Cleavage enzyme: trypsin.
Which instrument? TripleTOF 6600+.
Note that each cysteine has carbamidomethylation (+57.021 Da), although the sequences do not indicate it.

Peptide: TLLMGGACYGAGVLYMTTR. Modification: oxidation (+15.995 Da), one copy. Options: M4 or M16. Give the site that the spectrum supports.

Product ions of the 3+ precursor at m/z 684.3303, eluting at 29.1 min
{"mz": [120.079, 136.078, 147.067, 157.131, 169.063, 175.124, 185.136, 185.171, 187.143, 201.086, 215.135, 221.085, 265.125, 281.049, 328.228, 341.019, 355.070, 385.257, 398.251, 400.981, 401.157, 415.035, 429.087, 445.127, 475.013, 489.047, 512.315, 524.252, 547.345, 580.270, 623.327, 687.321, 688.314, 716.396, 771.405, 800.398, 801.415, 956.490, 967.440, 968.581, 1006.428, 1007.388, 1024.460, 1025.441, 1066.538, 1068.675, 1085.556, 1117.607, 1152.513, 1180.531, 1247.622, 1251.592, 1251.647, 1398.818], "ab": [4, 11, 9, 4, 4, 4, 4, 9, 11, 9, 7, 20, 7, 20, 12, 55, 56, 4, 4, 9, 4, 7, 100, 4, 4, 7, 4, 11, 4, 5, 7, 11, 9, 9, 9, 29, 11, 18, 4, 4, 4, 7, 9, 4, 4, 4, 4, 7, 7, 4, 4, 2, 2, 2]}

Result: site M16, TLLMGGACYGAGVLYM[+15.9949]TTR. Checked against y4 at 524.252, y6 at 800.398 and y8 at 956.490: M16 fits, no fit for M4.

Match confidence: very strong, 99%
Fragment ions:
ion	m/z
Y immonium	136.078
a2	187.143
b3	328.228
y4	524.252
y5	687.321
y6	800.398
y8	956.490
b9	967.440
b10	1024.460
y10-H2O	1066.538
b12	1152.513
y11	1247.622
b13	1251.592